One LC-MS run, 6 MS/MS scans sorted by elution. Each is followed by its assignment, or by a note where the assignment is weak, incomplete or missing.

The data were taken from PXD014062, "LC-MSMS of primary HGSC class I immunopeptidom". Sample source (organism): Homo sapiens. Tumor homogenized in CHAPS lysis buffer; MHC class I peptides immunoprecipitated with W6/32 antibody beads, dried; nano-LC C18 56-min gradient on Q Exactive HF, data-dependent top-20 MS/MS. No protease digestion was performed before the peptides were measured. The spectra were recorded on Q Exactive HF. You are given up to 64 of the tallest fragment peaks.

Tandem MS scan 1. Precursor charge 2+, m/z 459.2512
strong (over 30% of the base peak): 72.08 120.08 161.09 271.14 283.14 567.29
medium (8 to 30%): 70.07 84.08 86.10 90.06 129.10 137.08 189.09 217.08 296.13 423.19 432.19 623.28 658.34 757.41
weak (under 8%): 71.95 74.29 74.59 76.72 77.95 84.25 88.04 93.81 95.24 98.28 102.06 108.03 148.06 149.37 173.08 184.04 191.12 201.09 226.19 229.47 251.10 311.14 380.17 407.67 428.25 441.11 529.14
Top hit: SEIKEAVAA
Certainty: fairly confident, 95%
Chemical formula: C39H68N10O15 | Bonds covered: 4 of 8
What each peak is: 72.08 -> Imm-V | 84.08 -> Imm-K-NH3 | 86.10 -> Imm-L/I | 90.06 -> y1 | 102.06 -> Imm-E | 161.09 -> y2 | 189.09 -> a2 | 217.08 -> b2 | 428.25 -> int(KEAV) | 658.34 -> b6 | 757.41 -> b7

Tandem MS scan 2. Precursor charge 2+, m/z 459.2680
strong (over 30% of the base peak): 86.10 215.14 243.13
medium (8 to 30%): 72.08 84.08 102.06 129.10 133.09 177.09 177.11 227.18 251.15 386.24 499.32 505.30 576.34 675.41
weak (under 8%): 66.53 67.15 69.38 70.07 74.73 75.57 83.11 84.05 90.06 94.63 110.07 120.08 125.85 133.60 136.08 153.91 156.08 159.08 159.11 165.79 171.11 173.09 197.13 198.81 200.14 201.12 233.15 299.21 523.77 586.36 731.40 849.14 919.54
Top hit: LEVAKSLSA
Certainty: confident, 99%
Chemical formula: C40H72N10O14 | Bonds covered: 5 of 8
What each peak is: 72.08 -> Imm-V | 84.05 -> Imm-E-H2O | 84.08 -> Imm-K-NH3 | 86.10 -> Imm-L/I | 90.06 -> y1 | 102.06 -> Imm-E | 159.08 -> y2-H2O | 171.11 -> int(VA) | 177.09 -> y2 | 200.14 -> int(AK) | 201.12 -> int(SL) | 215.14 -> a2 | 243.13 -> b2 | 299.21 -> int(VAK) | 386.24 -> int(VAKS) | 505.30 -> y5 | 576.34 -> y6 | 675.41 -> y7

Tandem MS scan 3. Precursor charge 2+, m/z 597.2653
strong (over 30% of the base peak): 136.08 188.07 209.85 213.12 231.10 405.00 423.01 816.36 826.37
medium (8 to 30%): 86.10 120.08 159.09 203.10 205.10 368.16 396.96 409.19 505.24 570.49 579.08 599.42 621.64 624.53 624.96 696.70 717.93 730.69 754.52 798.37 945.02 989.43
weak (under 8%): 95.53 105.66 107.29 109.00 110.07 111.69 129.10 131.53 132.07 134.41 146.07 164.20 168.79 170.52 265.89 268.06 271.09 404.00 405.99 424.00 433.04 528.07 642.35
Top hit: TEHSQYKDW
Certainty: leaning, 80%
What each peak is: 110.07 -> Imm-H | 136.08 -> Imm-Y | 159.09 -> Imm-W | 203.10 -> a2 | 205.10 -> y1 | 231.10 -> b2 | 368.16 -> b3 | 826.37 -> y6 | 989.43 -> b8

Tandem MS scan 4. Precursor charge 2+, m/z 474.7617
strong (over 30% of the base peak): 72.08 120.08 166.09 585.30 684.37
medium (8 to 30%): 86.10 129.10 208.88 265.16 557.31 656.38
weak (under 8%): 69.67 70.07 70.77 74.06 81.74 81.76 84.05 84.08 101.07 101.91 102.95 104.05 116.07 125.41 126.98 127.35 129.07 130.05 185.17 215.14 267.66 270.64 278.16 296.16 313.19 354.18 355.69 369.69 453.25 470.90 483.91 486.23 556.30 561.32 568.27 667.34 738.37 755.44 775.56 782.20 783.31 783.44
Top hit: GADKNVVVF
Certainty: confident, 98%
Chemical formula: C43H69N11O13 | Bonds covered: 5 of 8
What each peak is: 72.08 -> Imm-V | 84.08 -> Imm-K-NH3 | 101.07 -> a2 | 120.08 -> Imm-F | 129.07 -> b2 | 166.09 -> y1 | 265.16 -> y2 | 313.19 -> int(NVV) | 354.18 -> b4-H2O | 486.23 -> b5 | 557.31 -> a6 | 568.27 -> b6-NH3 | 585.30 -> b6 | 656.38 -> a7 | 667.34 -> b7-NH3 | 684.37 -> b7 | 783.44 -> b8

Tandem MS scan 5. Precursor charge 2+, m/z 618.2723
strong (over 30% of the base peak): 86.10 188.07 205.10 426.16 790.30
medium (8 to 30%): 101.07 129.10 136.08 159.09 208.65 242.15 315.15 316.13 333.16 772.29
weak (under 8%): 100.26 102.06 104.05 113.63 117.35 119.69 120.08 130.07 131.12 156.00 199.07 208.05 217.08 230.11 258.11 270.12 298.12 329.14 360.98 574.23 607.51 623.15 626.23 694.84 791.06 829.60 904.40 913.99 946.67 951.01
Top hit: QEAGGMSELQW
Certainty: confident, 99%
Chemical formula: C52H78N14O19S | Bonds covered: 6 of 10
What each peak is: 86.10 -> Imm-L/I | 101.07 -> a1 | 102.06 -> Imm-E | 104.05 -> Imm-M | 159.09 -> Imm-W | 199.07 -> int(SE-H2O) | 205.10 -> y1 | 217.08 -> int(SE) | 230.11 -> a2 | 242.15 -> int(LQ) | 258.11 -> b2 | 315.15 -> y2-H2O | 316.13 -> y2-NH3 | 329.14 -> b3 | 333.16 -> y2 | 426.16 -> b5-NH3 | 574.23 -> b6 | 772.29 -> b8-H2O | 790.30 -> b8

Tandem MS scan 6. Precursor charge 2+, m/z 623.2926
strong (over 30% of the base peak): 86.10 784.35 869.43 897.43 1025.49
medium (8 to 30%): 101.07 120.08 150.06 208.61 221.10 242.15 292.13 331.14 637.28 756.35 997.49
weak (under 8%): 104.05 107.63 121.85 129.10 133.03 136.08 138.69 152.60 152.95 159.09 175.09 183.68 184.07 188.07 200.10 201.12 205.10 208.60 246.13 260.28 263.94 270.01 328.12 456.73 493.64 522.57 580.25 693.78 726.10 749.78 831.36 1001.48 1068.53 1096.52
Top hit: REYMGFIQAM
Certainty: confident, 99%
Chemical formula: C55H84N14O15S2 | Bonds covered: 6 of 9
What each peak is: 86.10 -> Imm-L/I | 101.07 -> Imm-Q | 104.05 -> Imm-M | 120.08 -> Imm-F | 136.08 -> Imm-Y | 150.06 -> y1 | 200.10 -> int(QA) | 205.10 -> int(GF) | 221.10 -> y2 | 242.15 -> int(IQ) | 331.14 -> y3-H2O | 580.25 -> b4 | 637.28 -> b5 | 756.35 -> a6 | 784.35 -> b6 | 869.43 -> a7 | 897.43 -> b7 | 997.49 -> a8 | 1025.49 -> b8 | 1068.53 -> a9 | 1096.52 -> b9